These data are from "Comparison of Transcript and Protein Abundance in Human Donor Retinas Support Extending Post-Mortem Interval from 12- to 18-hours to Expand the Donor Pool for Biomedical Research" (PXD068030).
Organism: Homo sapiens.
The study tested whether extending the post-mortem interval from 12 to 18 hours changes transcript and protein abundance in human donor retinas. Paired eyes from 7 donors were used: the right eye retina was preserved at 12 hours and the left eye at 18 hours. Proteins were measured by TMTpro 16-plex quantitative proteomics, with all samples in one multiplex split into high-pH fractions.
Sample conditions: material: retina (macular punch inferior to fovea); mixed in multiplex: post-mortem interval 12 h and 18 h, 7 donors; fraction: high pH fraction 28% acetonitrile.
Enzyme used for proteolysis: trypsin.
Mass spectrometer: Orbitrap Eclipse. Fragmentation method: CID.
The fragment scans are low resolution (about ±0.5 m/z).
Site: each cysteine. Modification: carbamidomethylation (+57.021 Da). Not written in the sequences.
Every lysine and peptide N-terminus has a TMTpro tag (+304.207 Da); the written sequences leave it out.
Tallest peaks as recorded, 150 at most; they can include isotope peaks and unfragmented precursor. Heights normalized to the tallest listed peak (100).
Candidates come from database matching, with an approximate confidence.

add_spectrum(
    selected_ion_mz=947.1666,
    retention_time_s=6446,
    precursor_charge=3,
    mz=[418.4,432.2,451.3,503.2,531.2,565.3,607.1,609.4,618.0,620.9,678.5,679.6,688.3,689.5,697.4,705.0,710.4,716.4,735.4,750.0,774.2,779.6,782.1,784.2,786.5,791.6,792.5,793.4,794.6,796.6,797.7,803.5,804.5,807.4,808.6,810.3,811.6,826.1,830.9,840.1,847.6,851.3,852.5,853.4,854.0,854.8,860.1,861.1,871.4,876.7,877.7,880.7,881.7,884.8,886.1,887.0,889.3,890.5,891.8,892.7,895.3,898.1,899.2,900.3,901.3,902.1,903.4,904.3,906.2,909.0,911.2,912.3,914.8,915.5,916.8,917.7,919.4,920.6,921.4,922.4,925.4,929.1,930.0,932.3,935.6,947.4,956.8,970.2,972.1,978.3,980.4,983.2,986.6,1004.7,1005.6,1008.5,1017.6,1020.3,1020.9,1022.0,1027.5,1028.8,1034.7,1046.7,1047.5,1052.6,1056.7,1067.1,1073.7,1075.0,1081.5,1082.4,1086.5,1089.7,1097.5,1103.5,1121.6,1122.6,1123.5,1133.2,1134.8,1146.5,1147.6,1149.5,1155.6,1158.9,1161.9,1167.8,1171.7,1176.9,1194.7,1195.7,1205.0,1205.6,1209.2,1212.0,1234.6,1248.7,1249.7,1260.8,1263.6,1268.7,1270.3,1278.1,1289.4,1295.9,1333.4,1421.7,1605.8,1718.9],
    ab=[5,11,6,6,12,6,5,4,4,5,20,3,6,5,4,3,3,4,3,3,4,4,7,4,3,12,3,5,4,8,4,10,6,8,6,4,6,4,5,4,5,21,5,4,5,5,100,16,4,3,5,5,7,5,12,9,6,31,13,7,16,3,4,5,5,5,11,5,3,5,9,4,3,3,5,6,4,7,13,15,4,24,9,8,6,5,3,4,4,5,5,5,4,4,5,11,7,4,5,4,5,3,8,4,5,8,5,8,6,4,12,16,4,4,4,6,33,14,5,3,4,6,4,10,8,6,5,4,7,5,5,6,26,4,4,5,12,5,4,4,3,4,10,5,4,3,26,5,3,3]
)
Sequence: IFLLVDENGDGQLSLNEFVEGAR
Est. probability: 99%
Modifications: only the fixed ones
Formula: C120[13C]7H200N30[15N]2O41
Theoretical neutral mass: 2838.4724 Da
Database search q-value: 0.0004
From protein: Guanylyl cyclase-activating protein 2 (GUCA1B, Q9UMX6)
Species: Homo sapiens
Observed mass: 2838.478 Da
Residues whose order the peaks leave open: E7-N8, G9-Q12, E17-F18, E20-A22
Fragment annotation: 432.2 = y4 | 531.2 = y5 | 807.4 = y7 | 921.4 = y8 | 1034.7 = y9 | 1121.6 = y10 | 1234.6 = y11 | 418.4 = b1 | 565.3 = b2 | 791.6 = b4 | 890.5 = b5 | 1005.6 = b6 | 1248.7 = b8 | 1605.8 = b12 | 803.5 = b12^2+ | 1718.9 = b13 | 860.1 = b13^2+ | 1155.6 = b18^2+ | 1205.0 = b19^2+ | 1333.4 = b22^2+ | 1103.5 = y10-18 | 678.5 = b3 or y6 | 903.4 = y8-18 or b14^2+ | 1008.5 = b16-18^2+ or b16-17^2+ | 1081.5 = y20^2+ or b17^2+ | 792.5 = b4 M+1 | 1122.6 = y10 M+1 | 1249.7 = b8 M+1